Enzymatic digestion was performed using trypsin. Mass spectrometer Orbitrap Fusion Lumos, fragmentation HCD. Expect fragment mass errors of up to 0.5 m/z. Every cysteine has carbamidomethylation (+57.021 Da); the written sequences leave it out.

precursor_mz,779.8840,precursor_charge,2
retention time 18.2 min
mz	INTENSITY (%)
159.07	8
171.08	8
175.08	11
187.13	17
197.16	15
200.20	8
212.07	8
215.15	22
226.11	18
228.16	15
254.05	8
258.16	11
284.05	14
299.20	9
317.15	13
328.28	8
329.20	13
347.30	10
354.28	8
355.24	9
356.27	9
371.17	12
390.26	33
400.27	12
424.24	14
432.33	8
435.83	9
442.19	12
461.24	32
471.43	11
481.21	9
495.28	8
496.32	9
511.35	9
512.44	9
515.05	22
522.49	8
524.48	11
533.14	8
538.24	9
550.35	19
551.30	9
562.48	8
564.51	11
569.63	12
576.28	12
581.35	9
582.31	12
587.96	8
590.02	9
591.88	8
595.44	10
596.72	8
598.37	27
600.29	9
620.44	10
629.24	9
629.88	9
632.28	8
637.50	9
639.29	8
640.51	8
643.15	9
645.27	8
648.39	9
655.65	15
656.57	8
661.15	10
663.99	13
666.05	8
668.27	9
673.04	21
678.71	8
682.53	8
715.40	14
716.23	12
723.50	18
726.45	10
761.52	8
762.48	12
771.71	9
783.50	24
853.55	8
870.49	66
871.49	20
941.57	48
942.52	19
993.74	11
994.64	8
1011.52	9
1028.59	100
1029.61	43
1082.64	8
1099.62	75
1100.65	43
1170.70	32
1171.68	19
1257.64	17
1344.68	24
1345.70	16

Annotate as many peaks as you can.
1028.59 -> y10, 1099.62 -> y11, 870.49 -> y8, 941.57 -> y9, 1029.61 -> y10 13C, 1100.65 -> y11 13C, 390.26 -> y3, 1170.70 -> y12, 461.24 -> y4, 598.37 -> y5, 1344.68 -> y14, 783.50 -> y7, 515.05 -> y10++, 215.15 -> b2, 673.04 -> y14++, 871.49 -> y8 13C, 1171.68 -> y12 13C, 942.52 -> y9 13C, 723.50 -> y15++, 187.13 -> a2, 1257.64 -> y13, 1345.70 -> y14 13C, 197.16 -> b2-H2O, 371.17 -> b4-H2O, 175.08 -> y1, 471.43 -> y9++, 726.45 -> y6, 600.29 -> b7-H2O, 581.35 -> y5-NH3, 1011.52 -> y10-NH3, 435.83 -> y8++, 853.55 -> y8-NH3, 432.33 -> a5

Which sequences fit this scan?
LTSSAASASGQHASQR
Probability: 99%

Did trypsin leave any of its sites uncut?
No missed cleavages.

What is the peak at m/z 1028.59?
The peak at m/z 1028.59 is the ion y10, which here means the last 10 residues (SASGQHASQR), charge 1+.

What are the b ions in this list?
b2.